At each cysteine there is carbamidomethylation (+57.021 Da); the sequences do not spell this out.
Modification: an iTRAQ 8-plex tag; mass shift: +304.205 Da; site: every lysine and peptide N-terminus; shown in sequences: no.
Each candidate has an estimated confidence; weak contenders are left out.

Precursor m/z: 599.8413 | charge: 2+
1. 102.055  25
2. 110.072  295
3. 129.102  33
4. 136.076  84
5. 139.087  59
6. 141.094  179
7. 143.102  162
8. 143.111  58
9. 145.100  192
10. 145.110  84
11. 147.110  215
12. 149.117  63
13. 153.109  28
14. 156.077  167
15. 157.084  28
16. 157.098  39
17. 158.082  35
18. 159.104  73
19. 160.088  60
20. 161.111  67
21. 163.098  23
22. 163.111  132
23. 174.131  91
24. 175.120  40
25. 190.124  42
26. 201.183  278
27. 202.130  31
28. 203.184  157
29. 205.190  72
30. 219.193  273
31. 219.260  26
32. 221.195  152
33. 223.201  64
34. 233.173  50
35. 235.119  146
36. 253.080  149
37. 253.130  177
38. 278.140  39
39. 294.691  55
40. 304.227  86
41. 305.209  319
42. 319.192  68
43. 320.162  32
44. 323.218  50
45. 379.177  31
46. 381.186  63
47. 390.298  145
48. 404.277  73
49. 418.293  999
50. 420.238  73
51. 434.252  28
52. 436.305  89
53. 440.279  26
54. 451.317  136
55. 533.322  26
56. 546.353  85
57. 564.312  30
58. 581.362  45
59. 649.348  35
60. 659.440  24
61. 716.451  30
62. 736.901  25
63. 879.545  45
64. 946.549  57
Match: LQIGTEPH
Probability: 98%
Elemental formula: C46[13C]7H87N14[15N]O16 | Error: +1.7 ppm | Explained intensity: 33% | Cleavages seen: 6 of 7 | Species: Penaeus vannamei | Neutral mass: 1197.668 Da
Labelled peaks:
1. 102.055  25 [Imm-E]
2. 110.072  295 [Imm-H]
3. 129.102  33 [n/a]
4. 136.076  84 [n/a]
5. 139.087  59 [n/a]
6. 141.094  179 [n/a]
7. 143.102  162 [n/a]
8. 143.111  58 [n/a]
9. 145.100  192 [n/a]
10. 145.110  84 [n/a]
11. 147.110  215 [n/a]
12. 149.117  63 [n/a]
13. 153.109  28 [n/a]
14. 156.077  167 [y1]
15. 157.084  28 [n/a]
16. 157.098  39 [n/a]
17. 158.082  35 [n/a]
18. 159.104  73 [n/a]
19. 160.088  60 [n/a]
20. 161.111  67 [n/a]
21. 163.098  23 [n/a]
22. 163.111  132 [n/a]
23. 174.131  91 [n/a]
24. 175.120  40 [n/a]
25. 190.124  42 [n/a]
26. 201.183  278 [n/a]
27. 202.130  31 [n/a]
28. 203.184  157 [n/a]
29. 205.190  72 [n/a]
30. 219.193  273 [n/a]
31. 219.260  26 [n/a]
32. 221.195  152 [n/a]
33. 223.201  64 [n/a]
34. 233.173  50 [n/a]
35. 235.119  146 [y2-18]
36. 253.080  149 [n/a]
37. 253.130  177 [y2]
38. 278.140  39 [n/a]
39. 294.691  55 [n/a]
40. 304.227  86 [n/a]
41. 305.209  319 [n/a]
42. 319.192  68 [n/a]
43. 320.162  32 [n/a]
44. 323.218  50 [n/a]
45. 379.177  31 [n/a]
46. 381.186  63 [n/a]
47. 390.298  145 [a1]
48. 404.277  73 [n/a]
49. 418.293  999 [b1]
50. 420.238  73 [n/a]
51. 434.252  28 [n/a]
52. 436.305  89 [n/a]
53. 440.279  26 [n/a]
54. 451.317  136 [n/a]
55. 533.322  26 [n/a]
56. 546.353  85 [b2]
57. 564.312  30 [n/a]
58. 581.362  45 [n/a]
59. 649.348  35 [n/a]
60. 659.440  24 [b3]
61. 716.451  30 [b4]
62. 736.901  25 [n/a]
63. 879.545  45 [n/a]
64. 946.549  57 [b6]

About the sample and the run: The sample analysed here came from Penaeus vannamei. The sample: material: hepatopancreas; treatment: white spot syndrome virus infection; time: 12 h post infection. Peptides were produced with trypsin as the protease. For these measurements the instrument was Q Exactive HF.